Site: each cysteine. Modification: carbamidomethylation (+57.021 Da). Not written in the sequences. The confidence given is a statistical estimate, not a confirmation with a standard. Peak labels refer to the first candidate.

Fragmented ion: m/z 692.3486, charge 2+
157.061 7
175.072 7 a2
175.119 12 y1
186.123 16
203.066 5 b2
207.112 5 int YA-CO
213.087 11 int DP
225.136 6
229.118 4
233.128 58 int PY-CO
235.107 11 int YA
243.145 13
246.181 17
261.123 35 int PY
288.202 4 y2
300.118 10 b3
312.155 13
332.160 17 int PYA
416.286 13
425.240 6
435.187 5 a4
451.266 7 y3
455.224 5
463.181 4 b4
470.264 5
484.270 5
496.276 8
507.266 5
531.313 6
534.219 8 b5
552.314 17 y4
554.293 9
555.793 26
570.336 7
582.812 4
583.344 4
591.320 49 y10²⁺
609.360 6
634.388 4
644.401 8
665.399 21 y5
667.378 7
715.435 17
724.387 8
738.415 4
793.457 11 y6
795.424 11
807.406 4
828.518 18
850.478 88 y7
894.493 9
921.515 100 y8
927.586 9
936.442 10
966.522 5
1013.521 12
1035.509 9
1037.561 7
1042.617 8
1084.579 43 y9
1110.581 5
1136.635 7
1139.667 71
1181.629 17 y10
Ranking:
  SDPYAGQLTYIR (confidence 0.99)
PTMs: none | Chemical formula: C62H94N16O20 | Calculated monoisotopic mass: 1382.6830 Da | Share of listed intensity explained: 57% | Bonds covered: 10 of 11 | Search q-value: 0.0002 | Protein match: Elongation factor G (fusA, O66428) | Peptide ends: one end was not made by the enzyme | Residues whose order the peaks leave open: S1-D2

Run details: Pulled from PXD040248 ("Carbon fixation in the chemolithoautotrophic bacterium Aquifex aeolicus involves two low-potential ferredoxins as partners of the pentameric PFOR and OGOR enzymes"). Species sampled: Aquifex aeolicus. Digestion of the proteins employed trypsin. Instrument and fragmentation method: Q Exactive, HCD.